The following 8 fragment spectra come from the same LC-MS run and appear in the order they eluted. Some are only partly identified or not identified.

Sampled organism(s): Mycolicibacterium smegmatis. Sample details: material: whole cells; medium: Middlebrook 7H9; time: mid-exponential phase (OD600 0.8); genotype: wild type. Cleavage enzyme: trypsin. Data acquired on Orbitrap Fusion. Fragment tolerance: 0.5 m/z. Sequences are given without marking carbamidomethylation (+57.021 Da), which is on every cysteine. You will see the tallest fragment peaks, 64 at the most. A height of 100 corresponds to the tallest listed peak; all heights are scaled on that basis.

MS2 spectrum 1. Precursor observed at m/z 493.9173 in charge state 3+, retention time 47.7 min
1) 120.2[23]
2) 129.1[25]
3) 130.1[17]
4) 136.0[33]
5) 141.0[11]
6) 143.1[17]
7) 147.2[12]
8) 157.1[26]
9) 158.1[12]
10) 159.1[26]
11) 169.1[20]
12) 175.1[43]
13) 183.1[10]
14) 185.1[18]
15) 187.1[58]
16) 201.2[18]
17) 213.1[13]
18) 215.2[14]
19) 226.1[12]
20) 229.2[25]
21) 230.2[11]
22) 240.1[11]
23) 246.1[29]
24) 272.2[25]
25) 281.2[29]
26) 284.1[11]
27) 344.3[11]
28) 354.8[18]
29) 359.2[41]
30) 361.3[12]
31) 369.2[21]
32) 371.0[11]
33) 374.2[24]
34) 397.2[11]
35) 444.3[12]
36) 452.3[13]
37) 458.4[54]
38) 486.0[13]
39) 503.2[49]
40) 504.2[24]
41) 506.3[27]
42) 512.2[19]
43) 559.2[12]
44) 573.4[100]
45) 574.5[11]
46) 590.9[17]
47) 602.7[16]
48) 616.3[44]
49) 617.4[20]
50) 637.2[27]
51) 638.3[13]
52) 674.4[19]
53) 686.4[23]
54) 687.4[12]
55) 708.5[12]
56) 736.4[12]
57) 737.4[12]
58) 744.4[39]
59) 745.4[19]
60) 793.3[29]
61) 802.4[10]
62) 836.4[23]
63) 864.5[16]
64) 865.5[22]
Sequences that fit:
* AYRDMVGALEQAR (0.99)
Monoisotopic mass: 1478.7300 Da
Source protein: aldehyde dehydrogenase (NAD(+)) (pcd, I7G4T8)
Protein positions: 363-375
Organism: Mycolicibacterium smegmatis
Ions assigned:
* 175.1 = y1
* 246.1 = y2
* 374.2 = y3
* 503.2 = y4
* 616.3 = y5
* 344.3 = y6^2
* 744.4 = y7
* 506.3 = b4
* 637.2 = b5
* 736.4 = b6
* 793.3 = b7
* 397.2 = b7^2
* 157.1 = y1-H2O
* 136.0 = imm. Y
* 617.4 = y5 M+1
* 638.3 = b5 M+1
* 745.4 = y7 M+1

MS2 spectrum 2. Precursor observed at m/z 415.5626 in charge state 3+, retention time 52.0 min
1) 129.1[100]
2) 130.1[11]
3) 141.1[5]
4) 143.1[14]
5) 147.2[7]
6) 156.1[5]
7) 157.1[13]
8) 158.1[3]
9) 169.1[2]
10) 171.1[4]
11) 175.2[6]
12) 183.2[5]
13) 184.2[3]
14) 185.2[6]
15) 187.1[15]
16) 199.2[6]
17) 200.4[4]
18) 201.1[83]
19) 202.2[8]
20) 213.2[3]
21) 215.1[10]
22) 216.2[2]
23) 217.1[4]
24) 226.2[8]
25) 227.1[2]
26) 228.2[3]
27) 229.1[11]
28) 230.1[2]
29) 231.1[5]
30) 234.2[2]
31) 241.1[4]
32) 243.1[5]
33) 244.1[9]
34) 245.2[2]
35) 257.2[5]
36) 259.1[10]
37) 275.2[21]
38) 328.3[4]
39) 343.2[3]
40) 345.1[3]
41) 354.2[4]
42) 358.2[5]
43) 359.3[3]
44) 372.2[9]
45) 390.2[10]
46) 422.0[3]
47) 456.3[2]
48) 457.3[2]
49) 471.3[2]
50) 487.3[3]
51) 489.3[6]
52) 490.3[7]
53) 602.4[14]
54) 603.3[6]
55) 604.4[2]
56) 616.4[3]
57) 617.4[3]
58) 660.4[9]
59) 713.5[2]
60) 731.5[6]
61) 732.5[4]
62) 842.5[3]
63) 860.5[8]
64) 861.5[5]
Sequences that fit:
* GVDIEELVDKK (0.99)
Monoisotopic mass: 1243.6660 Da
Source protein: citrate synthase (unknown stereospecificity) (MSMEG_5676, A0R421)
Protein positions: 36-46
Organism: Mycolicibacterium smegmatis
Ions assigned:
* 147.2 = y1
* 275.2 = y2
* 390.2 = y3
* 489.3 = y4
* 602.4 = y5
* 201.1 = y5^3
* 731.5 = y6
* 860.5 = y7
* 487.3 = y8^2
* 157.1 = b2
* 257.2 = y2-H2O
* 372.2 = y3-H2O
* 471.3 = y4-H2O
* 244.1 = a3
* 129.1 = a2 or y1-H2O
* 603.3 = y5 M+1
* 861.5 = y7 M+1

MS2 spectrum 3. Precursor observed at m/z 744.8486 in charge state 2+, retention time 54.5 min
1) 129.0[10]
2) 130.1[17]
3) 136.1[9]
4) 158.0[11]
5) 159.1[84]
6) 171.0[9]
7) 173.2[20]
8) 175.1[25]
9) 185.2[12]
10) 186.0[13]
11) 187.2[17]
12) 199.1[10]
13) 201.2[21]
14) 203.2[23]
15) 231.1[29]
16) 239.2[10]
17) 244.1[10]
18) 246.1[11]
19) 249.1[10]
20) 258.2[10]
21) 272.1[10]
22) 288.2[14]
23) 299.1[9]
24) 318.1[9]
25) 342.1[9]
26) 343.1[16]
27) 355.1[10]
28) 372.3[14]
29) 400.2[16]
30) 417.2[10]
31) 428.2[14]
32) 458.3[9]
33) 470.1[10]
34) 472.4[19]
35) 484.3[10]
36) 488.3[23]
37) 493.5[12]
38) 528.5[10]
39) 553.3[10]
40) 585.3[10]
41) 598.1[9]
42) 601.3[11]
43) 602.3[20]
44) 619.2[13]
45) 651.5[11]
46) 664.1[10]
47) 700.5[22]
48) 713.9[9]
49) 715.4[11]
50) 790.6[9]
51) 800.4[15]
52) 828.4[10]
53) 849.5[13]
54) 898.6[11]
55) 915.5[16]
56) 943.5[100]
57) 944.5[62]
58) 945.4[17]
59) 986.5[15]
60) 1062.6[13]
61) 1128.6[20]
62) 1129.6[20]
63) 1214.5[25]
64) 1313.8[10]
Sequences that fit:
* SSWGQPMLNPESR (0.99)
Monoisotopic mass: 1487.6827 Da
Source protein: ATP-dependent DNA helicase (pcrA, A0R3N3)
Protein positions: 662-674
Organism: Mycolicibacterium smegmatis
Ions assigned:
* 488.3 = y4
* 602.3 = y5
* 715.4 = y6
* 943.5 = y8
* 472.4 = y8^2
* 1128.6 = y10
* 585.3 = y5-NH3
* 343.1 = b3-H2O
* 400.2 = b4-H2O
* 158.0 = y1-NH3 or b2-NH3
* 175.1 = b2 or y1
* 159.1 = imm. W
* 944.5 = y8 M+1

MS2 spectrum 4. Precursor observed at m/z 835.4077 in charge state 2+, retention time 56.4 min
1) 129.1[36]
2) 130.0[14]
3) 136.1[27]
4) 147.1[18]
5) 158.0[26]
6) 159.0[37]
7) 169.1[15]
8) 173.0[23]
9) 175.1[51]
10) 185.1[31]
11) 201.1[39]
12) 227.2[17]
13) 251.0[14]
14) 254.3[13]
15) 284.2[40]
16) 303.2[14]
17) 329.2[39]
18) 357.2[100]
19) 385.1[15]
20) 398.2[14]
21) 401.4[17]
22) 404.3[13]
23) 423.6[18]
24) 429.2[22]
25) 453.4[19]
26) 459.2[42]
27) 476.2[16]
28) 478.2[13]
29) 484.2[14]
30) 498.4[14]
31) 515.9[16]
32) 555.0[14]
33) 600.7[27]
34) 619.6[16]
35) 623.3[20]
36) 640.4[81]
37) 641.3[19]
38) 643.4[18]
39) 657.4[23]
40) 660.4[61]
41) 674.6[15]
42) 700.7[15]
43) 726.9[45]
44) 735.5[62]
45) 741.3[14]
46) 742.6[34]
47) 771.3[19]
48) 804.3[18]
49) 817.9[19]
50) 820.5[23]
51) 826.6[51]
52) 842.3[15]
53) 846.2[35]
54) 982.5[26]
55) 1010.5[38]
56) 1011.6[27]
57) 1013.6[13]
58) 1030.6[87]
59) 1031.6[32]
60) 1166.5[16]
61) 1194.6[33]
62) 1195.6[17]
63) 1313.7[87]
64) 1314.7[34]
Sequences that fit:
* AERPGEPSWPSPFGR (0.99)
Monoisotopic mass: 1668.8009 Da
Source protein: L-cysteine:1D-myo-inositol 2-amino-2-deoxy-alpha-D-glucopyranoside ligase (mshC, A0QZY0)
Protein positions: 208-222
Organism: Mycolicibacterium smegmatis
Ions assigned:
* 175.1 = y1
* 476.2 = y4
* 660.4 = y6
* 1030.6 = y9
* 515.9 = y9^2
* 1313.7 = y12
* 657.4 = y12^2
* 735.5 = y13^2
* 201.1 = b2
* 357.2 = b3
* 640.4 = b6
* 1010.5 = b9
* 1194.6 = b11
* 643.4 = y6-NH3
* 623.3 = b6-NH3
* 173.0 = a2
* 329.2 = a3
* 982.5 = a9
* 826.6 = prec-H2O^2
* 159.0 = imm. W
* 641.3 = b6 M+1
* 1011.6 = b9 M+1
* 1031.6 = y9 M+1
* 1195.6 = b11 M+1
* 1314.7 = y12 M+1

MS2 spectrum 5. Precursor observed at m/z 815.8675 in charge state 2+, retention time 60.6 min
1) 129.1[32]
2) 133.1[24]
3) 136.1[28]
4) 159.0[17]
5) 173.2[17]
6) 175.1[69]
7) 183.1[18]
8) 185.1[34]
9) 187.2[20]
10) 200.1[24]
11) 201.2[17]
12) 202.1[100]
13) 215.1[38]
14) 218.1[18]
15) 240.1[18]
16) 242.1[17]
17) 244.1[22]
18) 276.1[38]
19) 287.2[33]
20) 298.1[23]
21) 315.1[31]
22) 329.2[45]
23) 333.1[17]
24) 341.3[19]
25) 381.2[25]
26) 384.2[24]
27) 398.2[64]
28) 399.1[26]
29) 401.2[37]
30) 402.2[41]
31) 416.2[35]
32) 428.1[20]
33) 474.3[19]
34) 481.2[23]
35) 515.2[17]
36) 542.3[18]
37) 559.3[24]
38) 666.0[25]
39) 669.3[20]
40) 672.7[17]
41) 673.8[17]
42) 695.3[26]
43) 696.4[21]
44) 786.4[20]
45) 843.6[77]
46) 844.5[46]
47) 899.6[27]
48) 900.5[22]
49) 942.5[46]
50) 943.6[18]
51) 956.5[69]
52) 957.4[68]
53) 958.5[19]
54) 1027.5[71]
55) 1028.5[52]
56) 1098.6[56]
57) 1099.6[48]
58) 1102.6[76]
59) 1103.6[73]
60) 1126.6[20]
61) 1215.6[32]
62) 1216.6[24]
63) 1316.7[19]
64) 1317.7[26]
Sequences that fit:
* DCGSLAAGGFGSAAAYR (0.99)
Monoisotopic mass: 1629.7206 Da
Ions assigned:
* 175.1 = y1
* 695.3 = y7
* 899.6 = y9
* 956.5 = y10
* 1027.5 = y11
* 1098.6 = y12
* 276.1 = b2
* 333.1 = b3
* 669.3 = y15-H2O^2
* 315.1 = b3-H2O
* 402.2 = b4-H2O
* 515.2 = b5-H2O
* 136.1 = imm. Y
* 1028.5 = y11 M+1
* 1099.6 = y12 M+1

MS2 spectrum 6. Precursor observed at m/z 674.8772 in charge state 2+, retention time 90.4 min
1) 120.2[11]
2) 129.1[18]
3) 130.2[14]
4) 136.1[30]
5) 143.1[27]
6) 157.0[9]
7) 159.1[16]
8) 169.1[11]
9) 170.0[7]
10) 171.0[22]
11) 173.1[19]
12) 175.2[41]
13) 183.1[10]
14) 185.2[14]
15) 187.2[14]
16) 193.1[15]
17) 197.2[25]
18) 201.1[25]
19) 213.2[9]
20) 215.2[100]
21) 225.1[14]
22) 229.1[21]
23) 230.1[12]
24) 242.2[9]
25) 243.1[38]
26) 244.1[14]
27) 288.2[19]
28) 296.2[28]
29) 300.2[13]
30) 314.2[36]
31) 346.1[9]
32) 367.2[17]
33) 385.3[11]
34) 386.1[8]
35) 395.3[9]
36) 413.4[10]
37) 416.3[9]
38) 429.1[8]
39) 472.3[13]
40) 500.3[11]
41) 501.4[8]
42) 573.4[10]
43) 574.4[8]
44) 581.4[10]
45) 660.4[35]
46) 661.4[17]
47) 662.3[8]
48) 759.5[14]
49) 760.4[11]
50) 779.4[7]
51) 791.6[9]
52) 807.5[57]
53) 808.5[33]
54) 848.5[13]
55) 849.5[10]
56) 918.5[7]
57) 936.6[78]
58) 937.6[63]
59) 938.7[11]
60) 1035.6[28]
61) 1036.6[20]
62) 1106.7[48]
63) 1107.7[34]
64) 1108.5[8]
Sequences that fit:
* EIAVEFSTALLR (0.99)
Monoisotopic mass: 1347.7398 Da
Source protein: Transcriptional regulatory protein (Possibly TetR-family) (MSMEI_0116, I7FCH9)
Protein positions: 182-193
Organism: Mycolicibacterium smegmatis
Ions assigned:
* 175.2 = y1
* 288.2 = y2
* 472.3 = y4
* 573.4 = y5
* 660.4 = y6
* 807.5 = y7
* 936.6 = y8
* 1035.6 = y9
* 1106.7 = y10
* 243.1 = b2
* 314.2 = b3
* 413.4 = b4
* 918.5 = y8-H2O
* 225.1 = b2-H2O
* 296.2 = b3-H2O
* 395.3 = b4-H2O
* 215.2 = a2
* 385.3 = a4
* 120.2 = imm. F
* 661.4 = y6 M+1
* 808.5 = y7 M+1
* 1036.6 = y9 M+1
* 1107.7 = y10 M+1

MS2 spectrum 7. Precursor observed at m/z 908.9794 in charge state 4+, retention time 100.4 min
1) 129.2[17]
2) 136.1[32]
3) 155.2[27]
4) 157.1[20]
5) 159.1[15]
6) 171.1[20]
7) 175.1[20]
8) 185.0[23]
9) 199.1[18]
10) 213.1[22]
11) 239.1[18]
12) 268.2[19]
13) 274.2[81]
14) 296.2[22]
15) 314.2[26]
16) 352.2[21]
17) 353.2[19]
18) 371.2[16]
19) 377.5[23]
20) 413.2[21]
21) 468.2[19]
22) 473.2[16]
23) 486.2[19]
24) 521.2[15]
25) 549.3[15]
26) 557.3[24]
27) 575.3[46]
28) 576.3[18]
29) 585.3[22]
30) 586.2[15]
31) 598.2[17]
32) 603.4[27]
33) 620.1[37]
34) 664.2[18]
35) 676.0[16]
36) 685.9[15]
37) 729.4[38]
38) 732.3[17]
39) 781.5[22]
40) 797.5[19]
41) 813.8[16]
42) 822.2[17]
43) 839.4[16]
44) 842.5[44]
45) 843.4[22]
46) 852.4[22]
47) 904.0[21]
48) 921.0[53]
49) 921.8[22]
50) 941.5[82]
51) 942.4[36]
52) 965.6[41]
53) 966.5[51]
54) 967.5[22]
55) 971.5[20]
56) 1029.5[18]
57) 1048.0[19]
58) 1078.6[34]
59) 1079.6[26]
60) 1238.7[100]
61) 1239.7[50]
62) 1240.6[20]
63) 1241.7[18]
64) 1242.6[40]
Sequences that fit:
* THLTFEIVPGLPDTTAVPTYAGLPLGSSHTVADVR (0.90)
Monoisotopic mass: 3631.8886 Da
Ions assigned:
* 175.1 = y1
* 274.2 = y2
* 797.5 = y7
* 971.5 = y9
* 1238.7 = y12
* 620.1 = y12^2
* 822.2 = y16^2
* 921.0 = y18^2
* 239.1 = b2
* 352.2 = b3
* 729.4 = b6
* 842.5 = b7
* 941.5 = b8
* 157.1 = y1-H2O
* 136.1 = imm. Y
* 843.4 = b7 M+1
* 942.4 = b8 M+1
* 1239.7 = y12 M+1

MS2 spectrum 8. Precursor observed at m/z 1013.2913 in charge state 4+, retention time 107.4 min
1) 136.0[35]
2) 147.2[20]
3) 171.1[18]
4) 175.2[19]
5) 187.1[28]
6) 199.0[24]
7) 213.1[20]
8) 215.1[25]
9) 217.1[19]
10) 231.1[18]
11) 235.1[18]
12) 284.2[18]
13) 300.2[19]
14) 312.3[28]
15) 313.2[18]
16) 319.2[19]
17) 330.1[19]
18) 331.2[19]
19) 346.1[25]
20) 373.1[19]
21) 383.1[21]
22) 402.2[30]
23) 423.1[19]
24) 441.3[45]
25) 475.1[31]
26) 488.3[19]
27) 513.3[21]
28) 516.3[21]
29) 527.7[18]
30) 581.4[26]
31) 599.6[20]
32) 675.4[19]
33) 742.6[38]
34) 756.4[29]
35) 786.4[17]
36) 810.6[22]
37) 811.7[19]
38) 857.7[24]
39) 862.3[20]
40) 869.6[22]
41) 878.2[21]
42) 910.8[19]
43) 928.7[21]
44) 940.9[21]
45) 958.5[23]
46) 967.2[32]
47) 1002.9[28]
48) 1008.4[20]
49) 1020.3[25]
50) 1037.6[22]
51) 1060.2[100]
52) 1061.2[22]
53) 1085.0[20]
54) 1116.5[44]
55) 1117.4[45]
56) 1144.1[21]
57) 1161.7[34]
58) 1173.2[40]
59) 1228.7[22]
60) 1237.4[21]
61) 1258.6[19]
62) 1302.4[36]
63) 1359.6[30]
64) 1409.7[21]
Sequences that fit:
* ESLYAELGLADATDEQLLDALAQHPILIERPFVVTAK (0.60)
Ions assigned:
* 147.2 = y1
* 319.2 = y3
* 810.6 = y14^2
* 1409.7 = y25^2
* 217.1 = b2
* 330.1 = b3
* 967.2 = b18^2
* 1302.4 = b36^3
* 199.0 = b2-H2O
* 475.1 = b4-H2O
* 675.4 = b6-H2O
* 1116.5 = y20^2 or b21^2
* 136.0 = imm. Y